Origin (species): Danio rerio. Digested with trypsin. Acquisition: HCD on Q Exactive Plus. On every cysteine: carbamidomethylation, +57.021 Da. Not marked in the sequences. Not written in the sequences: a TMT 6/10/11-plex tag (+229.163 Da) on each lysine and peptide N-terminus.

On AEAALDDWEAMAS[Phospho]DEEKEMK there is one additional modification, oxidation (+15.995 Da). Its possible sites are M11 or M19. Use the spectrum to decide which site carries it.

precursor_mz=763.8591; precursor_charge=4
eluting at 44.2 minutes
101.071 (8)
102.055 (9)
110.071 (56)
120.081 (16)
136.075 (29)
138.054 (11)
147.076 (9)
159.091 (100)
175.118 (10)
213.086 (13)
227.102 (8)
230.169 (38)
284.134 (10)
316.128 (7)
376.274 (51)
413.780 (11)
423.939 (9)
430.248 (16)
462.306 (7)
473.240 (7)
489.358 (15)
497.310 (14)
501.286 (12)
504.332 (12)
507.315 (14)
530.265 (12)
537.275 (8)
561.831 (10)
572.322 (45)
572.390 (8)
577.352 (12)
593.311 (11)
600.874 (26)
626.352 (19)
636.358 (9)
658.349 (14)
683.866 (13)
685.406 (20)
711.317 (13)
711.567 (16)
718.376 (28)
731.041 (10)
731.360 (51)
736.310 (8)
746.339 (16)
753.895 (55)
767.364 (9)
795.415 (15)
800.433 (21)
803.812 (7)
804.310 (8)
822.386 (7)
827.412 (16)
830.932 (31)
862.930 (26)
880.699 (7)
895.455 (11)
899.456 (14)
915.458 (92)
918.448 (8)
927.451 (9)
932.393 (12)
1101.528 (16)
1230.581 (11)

On the basis of y4(2+) at 497.310, y2 at 507.315 and y6(2+) at 626.352, the site that fits is M11, not M19. The modification is located at M11, i.e. AEAALDDWEAM[Oxidation]AS[Phospho]DEEKEMK.

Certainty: firm, 99%
Assignments:
mz,ion
376.274,y1
507.315,y2
636.358,y3
497.310,y4(2+)
561.831,y5(2+)
626.352,y6(2+)
683.866,y7(2+)
767.364,y8(2+)
430.248,b2
501.286,b3
572.322,b4
685.406,b5
800.433,b6
915.458,b7
1101.528,b8
1230.581,b9
718.376,y8-H3PO4(2+)
753.895,y9-H3PO4(2+)
827.412,y10-H3PO4(2+)
862.930,y11-H3PO4(2+)
927.451,y12-H3PO4(2+)
316.128,int. WE
102.055,immonium E
159.091,immonium W
230.169,cleaved tag